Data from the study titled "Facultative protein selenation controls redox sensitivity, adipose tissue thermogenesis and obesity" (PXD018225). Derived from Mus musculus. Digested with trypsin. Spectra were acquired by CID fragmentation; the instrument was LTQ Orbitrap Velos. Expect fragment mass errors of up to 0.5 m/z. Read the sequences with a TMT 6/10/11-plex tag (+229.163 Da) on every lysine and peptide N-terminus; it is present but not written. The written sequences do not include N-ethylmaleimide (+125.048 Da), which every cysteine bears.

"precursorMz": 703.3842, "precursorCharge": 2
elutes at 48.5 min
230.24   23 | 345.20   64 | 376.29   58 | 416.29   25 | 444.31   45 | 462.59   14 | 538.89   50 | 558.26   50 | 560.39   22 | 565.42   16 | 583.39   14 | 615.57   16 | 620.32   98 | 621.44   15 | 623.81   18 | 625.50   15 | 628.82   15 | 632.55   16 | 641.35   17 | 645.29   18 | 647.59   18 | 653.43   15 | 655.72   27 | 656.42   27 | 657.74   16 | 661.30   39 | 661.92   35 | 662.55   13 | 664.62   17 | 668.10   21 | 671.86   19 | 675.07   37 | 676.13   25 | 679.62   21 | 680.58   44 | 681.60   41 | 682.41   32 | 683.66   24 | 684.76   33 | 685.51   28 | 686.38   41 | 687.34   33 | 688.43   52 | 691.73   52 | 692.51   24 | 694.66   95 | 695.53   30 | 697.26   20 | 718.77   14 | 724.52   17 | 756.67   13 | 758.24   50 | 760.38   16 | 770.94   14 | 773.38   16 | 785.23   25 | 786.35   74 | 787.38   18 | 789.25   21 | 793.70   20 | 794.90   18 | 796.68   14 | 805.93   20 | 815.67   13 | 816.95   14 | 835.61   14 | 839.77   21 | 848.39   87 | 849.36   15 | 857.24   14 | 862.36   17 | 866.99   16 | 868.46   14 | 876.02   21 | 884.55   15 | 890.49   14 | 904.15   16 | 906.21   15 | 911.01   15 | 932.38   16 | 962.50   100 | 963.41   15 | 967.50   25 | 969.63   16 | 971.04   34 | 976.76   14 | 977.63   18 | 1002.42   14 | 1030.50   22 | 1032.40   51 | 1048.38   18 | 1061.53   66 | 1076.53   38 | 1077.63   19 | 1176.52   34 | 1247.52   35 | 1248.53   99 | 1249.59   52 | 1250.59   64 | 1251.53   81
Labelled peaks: y1 +K = 376.29, y3 +PF = 620.32, y4 +C = 848.39, y5 +N = 962.50, y6 +V = 1061.53, b1 +D = 345.20, b2 +V = 444.31, b3 +N = 558.26, b4 +C = 786.35, b6 +PF = 1030.50, a2 = 416.29, prec-H2O++ = 694.66, y3 isotope = 621.44, b4 isotope = 787.38, y4 isotope = 849.36, y5 isotope = 963.41
Rank 1: DVNCPFK
Estimated probability: 0.90
PTMs: only the fixed ones; Calculated mass: 1404.7477 Da; Precursor mass error: +4.4 ppm; Share of listed intensity explained: 28%; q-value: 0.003; Source protein: RNA transcription, translation and transport factor protein (RTRAF, Q9CQE8); Organism: Mus musculus; Measured neutral mass: 1404.754 Da; Order taken from the database: P5-F6